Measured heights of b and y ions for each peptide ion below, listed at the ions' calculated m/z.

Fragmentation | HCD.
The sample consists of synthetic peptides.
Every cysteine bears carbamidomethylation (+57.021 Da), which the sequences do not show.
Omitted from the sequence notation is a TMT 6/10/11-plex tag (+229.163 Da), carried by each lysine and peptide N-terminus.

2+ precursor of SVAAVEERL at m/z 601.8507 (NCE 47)
132.102 5 y1
288.203 25 y2
317.202 42 b1
416.271 31 b2
417.246 25 y3
487.308 75 b3
536.303 1 b8(2+)
546.288 2 y4
558.345 100 b4
645.357 2 y5
657.413 26 b5
716.394 3 y6
786.456 14 b6
787.431 7 y7
886.499 4 y8
915.498 5 b7

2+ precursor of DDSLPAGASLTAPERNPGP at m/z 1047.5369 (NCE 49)
116.071 8 y1
173.092 16 y2
270.145 16 y3
345.197 29 b1
384.188 11 y4
460.224 100 b2
540.289 6 y5
547.256 44 b3
660.340 20 b4
669.331 3 y6
757.393 2 b5
766.384 3 y7
828.430 2 b6
837.421 2 y8
885.452 4 b7
938.469 1 y9
956.489 2 b8
1043.521 1 b9
1337.681 1 y14
1434.734 1 y15

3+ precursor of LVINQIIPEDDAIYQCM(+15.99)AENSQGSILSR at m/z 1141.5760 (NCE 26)
175.119 7 y1
262.151 20 y2
343.254 2 b1
375.235 24 y3
442.323 3 b2
488.319 8 y4
555.407 4 b3
575.351 5 y5
632.373 17 y6
669.450 3 b4
734.830 6 y13(2+)
760.431 5 y7
797.508 15 b5
798.859 3 y14(2+)
847.463 9 y8
880.391 11 y15(2+)
910.592 24 b6
936.933 2 y16(2+)
961.506 14 y9
1023.676 100 b7
1090.549 7 y10
1161.586 9 y11
1200.526 14 y21(2+)
1308.621 3 y12
1468.652 7 y13
1550.863 5 b12
1596.710 4 y14
1663.947 5 b13

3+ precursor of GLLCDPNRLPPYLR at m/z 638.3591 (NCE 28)
175.119 6 y1
400.276 2 b2
513.360 2 b3
563.330 100 y9(2+)
578.311 3 b8(2+)
620.844 1 y10(2+)
634.853 3 b9(2+)
645.372 5 y5
758.456 2 y6
788.417 42 b5
813.437 3 b12(2+)
813.943 4 y13(2+)
869.979 2 b13(2+)

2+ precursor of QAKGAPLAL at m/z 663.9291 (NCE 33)
203.139 2 y2
358.229 10 b1
413.276 15 y4
422.276 5 b4(2+)
429.266 3 b2
457.795 72 b5(2+)
484.313 3 y5
506.321 13 b6(2+)
562.863 100 b7(2+)
598.382 98 b8(2+)
786.524 2 b3
843.545 4 b4
898.592 3 y7
914.582 18 b5
969.629 6 y8

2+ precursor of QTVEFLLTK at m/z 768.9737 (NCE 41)
358.229 99 b1
376.276 58 y1
459.276 78 b2
477.323 62 y2
558.345 40 b3
590.407 39 y3
687.387 100 b4
703.492 20 y4
834.456 58 b5
850.560 15 y5
947.540 28 b6
979.603 10 y6
1060.624 8 b7
1078.671 4 y7
1161.672 3 b8
1179.719 6 y8